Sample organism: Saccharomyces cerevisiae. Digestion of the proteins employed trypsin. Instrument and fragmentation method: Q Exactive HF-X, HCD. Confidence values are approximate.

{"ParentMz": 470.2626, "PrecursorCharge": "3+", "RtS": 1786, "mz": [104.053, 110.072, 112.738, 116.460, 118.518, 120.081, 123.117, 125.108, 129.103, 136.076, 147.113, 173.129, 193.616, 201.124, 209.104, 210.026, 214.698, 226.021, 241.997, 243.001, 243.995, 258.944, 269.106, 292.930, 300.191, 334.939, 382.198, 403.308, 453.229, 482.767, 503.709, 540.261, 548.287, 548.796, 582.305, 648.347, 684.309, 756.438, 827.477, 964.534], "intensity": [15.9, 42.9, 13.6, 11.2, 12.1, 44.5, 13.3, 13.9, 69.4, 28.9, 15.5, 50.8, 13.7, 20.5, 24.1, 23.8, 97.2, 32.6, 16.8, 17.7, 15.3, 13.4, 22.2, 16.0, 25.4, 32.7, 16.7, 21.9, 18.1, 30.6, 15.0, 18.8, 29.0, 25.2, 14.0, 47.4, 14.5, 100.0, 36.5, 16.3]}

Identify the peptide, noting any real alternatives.
LSIMHAPSARPTK, confident

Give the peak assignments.
104.05 immonium M, 110.07 immonium H, 129.10 y(1)-H2O, 147.11 y(1), 173.13 a(2), 201.12 b(2), 453.23 int(IMHA), 482.77 y(9) 2+, 548.29 y(10) 2+, 582.31 b(5), 648.35 y(12) 2+, 756.44 y(7), 827.48 y(8), 964.53 y(9)